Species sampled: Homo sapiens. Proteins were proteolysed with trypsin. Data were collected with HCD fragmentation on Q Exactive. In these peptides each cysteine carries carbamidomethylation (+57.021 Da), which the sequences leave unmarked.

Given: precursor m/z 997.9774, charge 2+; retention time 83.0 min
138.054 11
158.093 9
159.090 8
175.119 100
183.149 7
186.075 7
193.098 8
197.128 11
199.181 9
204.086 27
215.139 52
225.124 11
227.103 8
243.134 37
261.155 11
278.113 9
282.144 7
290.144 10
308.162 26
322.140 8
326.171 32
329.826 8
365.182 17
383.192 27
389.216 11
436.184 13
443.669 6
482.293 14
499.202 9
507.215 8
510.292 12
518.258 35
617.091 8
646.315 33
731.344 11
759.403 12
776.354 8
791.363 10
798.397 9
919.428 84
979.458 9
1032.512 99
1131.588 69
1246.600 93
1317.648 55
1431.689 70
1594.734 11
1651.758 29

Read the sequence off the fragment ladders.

Precursor record: m/z 997.9774 | charge 2+ | neutral mass 1993.940 Da.

y-ion ladder, read starting at the C-terminus, from H2O plus a proton (19.018):
y1 175.119: +156.101 = R
y2 290.144: +115.025 = D
y3 389.216: +99.072 = V
y4 518.258: +129.042 = E
y5 646.315: +128.057 = Q
y6 759.403: +113.088 = L/I
y7 919.428: +160.025 = C(+57.02)
y8 1032.512: +113.084 = L/I
y9 1131.588: +99.076 = V
y10 1246.600: +115.012 = D
y11 1317.648: +71.048 = A
y12 1431.689: +114.041 = N
y13 1594.734: +163.045 = Y
y14 1651.758: +57.024 = G
From: last y ion; to: whole peptide (MH+); difference: 343.19 = an unread stretch

That gives [343.19]GYNADVLCLQEVDR; these steps do not settle the rest. Each L may be isoleucine.

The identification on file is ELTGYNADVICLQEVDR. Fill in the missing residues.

Gap 343.19 -> ELT (343.174)
Peptide mass: 1993.942 Da (calculated).

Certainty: firm, 99%
Peak annotations: 175.12 (y1); 1032.51 (y8); 1246.60 (y10); 919.43 (y7); 1431.69 (y12); 1131.59 (y9); 1317.65 (y11); 215.14 (a2); 243.13 (b2); 518.26 (y4); 646.32 (y5); 326.17 (b3-H2O); 1651.76 (y14); 383.19 (b4-H2O); 436.18 (internal TGYN); 759.40 (y6); 225.12 (b2-H2O); 731.34 (b7-H2O); 1594.73 (y13); 389.22 (y3); 290.14 (y2); 158.09 (y1-NH3); 278.11 (internal YN); 322.14 (internal TGY)